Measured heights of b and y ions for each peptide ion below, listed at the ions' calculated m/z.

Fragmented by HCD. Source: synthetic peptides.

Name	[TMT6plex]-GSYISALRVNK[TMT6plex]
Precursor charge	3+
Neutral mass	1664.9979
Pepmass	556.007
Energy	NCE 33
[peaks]
287.192 : 150 [b1+]
295.197 : 80 [y3++]
374.224 : 110 [b2+]
376.276 : 480 [y1+]
465.308 : 90 [y6++]
490.319 : 970 [y2+]
508.824 : 150 [y7++]
537.287 : 560 [b3+]
539.316 : 480 [b8++]
565.366 : 100 [y8++]
589.387 : 1000 [y3+]
645.872 : 70 [b10++]
650.371 : 290 [b4+]
690.414 : 140 [y10++]
737.403 : 330 [b5+]
808.440 : 460 [b6+]
921.524 : 130 [b7+]
//

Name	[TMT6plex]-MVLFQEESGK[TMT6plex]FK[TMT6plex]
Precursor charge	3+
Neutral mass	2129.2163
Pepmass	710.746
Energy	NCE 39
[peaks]
361.211 : 1000 [b1+]
376.276 : 390 [y1+]
440.805 : 60 [y3++]
460.279 : 890 [b2+]
469.315 : 110 [y4++]
512.831 : 440 [y5++]
523.344 : 340 [y2+]
573.363 : 800 [b3+]
577.353 : 280 [y6++]
641.874 : 140 [y7++]
705.903 : 210 [y8++]
720.432 : 340 [b4+]
779.438 : 330 [y9++]
804.447 : 150 [b10++]
835.980 : 310 [y10++]
848.490 : 190 [b5+]
877.981 : 60 [b11++]
880.602 : 30 [y3+]
885.514 : 250 [y11++]
937.624 : 90 [y4+]
977.533 : 170 [b6+]
1024.656 : 120 [y5+]
1106.575 : 90 [b7+]
1153.698 : 70 [y6+]
1193.607 : 40 [b8+]
1282.741 : 60 [y7+]
1410.799 : 40 [y8+]
//

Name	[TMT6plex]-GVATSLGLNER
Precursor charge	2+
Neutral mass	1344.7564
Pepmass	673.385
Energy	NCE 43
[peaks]
175.119 : 1000 [y1+]
287.192 : 730 [b1+]
304.162 : 160 [y2+]
386.260 : 530 [b2+]
418.204 : 100 [y3+]
457.297 : 420 [b3+]
531.289 : 60 [y4+]
558.345 : 360 [b4+]
588.310 : 140 [y5+]
645.377 : 620 [b5+]
701.394 : 80 [y6+]
758.461 : 170 [b6+]
788.426 : 110 [y7+]
815.482 : 570 [b7+]
889.474 : 80 [y8+]
928.567 : 60 [b8+]
960.511 : 130 [y9+]
1042.609 : 30 [b9+]
1059.579 : 50 [y10+]
//

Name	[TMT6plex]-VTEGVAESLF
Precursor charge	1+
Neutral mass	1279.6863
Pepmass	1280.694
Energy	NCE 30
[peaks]
329.239 : 570 [b1+]
430.286 : 300 [b2+]
559.329 : 580 [b3+]
616.350 : 760 [b4+]
715.419 : 1000 [b5+]
786.456 : 590 [b6+]
915.498 : 980 [b7+]
1002.531 : 690 [b8+]
1115.615 : 360 [b9+]
//

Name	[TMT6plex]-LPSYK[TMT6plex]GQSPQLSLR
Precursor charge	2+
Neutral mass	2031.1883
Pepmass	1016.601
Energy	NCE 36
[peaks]
175.119 : 240 [y1+]
288.203 : 40 [y2+]
343.254 : 870 [b1+]
375.235 : 60 [y3+]
440.307 : 30 [b2+]
488.319 : 40 [y4+]
527.339 : 50 [b3+]
616.378 : 10 [y5+]
616.874 : 20 [b7++]
660.390 : 50 [b8++]
671.904 : 40 [y10++]
690.402 : 50 [b4+]
713.430 : 180 [y6+]
753.435 : 50 [y11++]
772.945 : 100 [b10++]
796.952 : 30 [y12++]
800.462 : 90 [y7+]
829.488 : 70 [b11++]
845.478 : 1000 [y13++]
873.004 : 60 [b12++]
928.521 : 40 [y8+]
929.546 : 60 [b13++]
985.543 : 200 [y9+]
1047.660 : 70 [b5+]
1104.682 : 30 [b6+]
1232.740 : 50 [b7+]
1319.772 : 60 [b8+]
1342.800 : 70 [y10+]
1505.864 : 40 [y11+]
1544.884 : 10 [b10+]
1592.896 : 40 [y12+]
1689.948 : 490 [y13+]
1858.084 : 50 [b13+]
//

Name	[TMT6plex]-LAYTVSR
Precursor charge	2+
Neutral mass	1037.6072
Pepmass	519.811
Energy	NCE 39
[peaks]
175.119 : 1000 [y1+]
262.151 : 120 [y2+]
343.254 : 430 [b1+]
361.219 : 70 [y3+]
414.291 : 410 [b2+]
462.267 : 80 [y4+]
577.355 : 370 [b3+]
625.330 : 100 [y5+]
678.402 : 500 [b4+]
696.367 : 290 [y6+]
777.471 : 130 [b5+]
864.503 : 120 [b6+]
//

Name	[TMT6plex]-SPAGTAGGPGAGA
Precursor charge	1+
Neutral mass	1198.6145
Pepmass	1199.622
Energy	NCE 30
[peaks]
317.202 : 590 [b1+]
372.188 : 300 [y5+]
429.209 : 150 [y6+]
485.292 : 280 [b3+]
486.231 : 110 [y7+]
542.314 : 180 [b4+]
557.268 : 70 [y8+]
643.361 : 650 [b5+]
714.398 : 610 [b6+]
771.420 : 590 [b7+]
828.441 : 1000 [b8+]
883.427 : 750 [y12+]
982.516 : 280 [b10+]
1053.553 : 500 [b11+]
1110.574 : 230 [b12+]
//

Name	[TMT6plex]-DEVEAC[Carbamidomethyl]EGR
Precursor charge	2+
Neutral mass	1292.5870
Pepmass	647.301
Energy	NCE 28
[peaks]
175.119 : 200 [y1+]
232.140 : 1000 [y2+]
345.197 : 430 [b1+]
474.240 : 400 [b2+]
573.308 : 250 [b3+]
592.251 : 290 [y5+]
702.351 : 420 [b4+]
721.293 : 130 [y6+]
773.388 : 200 [b5+]
820.362 : 230 [y7+]
933.419 : 180 [b6+]
949.404 : 180 [y8+]
1062.461 : 440 [b7+]
1119.483 : 100 [b8+]
//

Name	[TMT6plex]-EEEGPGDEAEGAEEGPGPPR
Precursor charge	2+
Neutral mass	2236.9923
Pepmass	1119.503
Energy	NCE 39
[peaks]
175.119 : 80 [y1+]
272.172 : 40 [y2+]
359.213 : 560 [b1+]
369.224 : 230 [y3+]
426.246 : 40 [y4+]
488.255 : 600 [b2+]
523.299 : 230 [y5+]
580.320 : 1000 [y6+]
617.298 : 600 [b3+]
674.319 : 380 [b4+]
709.363 : 290 [y7+]
828.394 : 60 [b6+]
838.405 : 60 [y8+]
909.442 : 60 [y9+]
943.421 : 600 [b7+]
966.464 : 430 [y10+]
1072.463 : 140 [b8+]
1095.506 : 130 [y11+]
1143.500 : 130 [b9+]
1166.544 : 220 [y12+]
1272.543 : 130 [b10+]
1295.586 : 490 [y13+]
1329.564 : 40 [b11+]
1400.601 : 60 [b12+]
1410.613 : 60 [y14+]
1467.635 : 60 [y15+]
1529.644 : 70 [b13+]
1564.687 : 140 [y16+]
1621.709 : 210 [y17+]
1750.751 : 30 [y18+]
//

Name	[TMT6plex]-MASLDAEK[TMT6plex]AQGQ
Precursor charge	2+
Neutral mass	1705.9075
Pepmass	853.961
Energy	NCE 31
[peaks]
147.076 : 200 [y1+]
361.211 : 400 [b1+]
432.248 : 300 [b2+]
519.280 : 300 [b3+]
632.364 : 200 [b4+]
652.868 : 600 [b8++]
688.386 : 400 [b9++]
747.391 : 1000 [b5+]
752.416 : 900 [b10++]
760.451 : 200 [y5+]
780.926 : 700 [b11++]
818.428 : 200 [b6+]
947.471 : 400 [b7+]
960.531 : 700 [y7+]
1075.558 : 300 [y8+]
1188.642 : 100 [y9+]
1275.674 : 300 [y10+]
1304.728 : 100 [b8+]
1346.711 : 500 [y11+]
//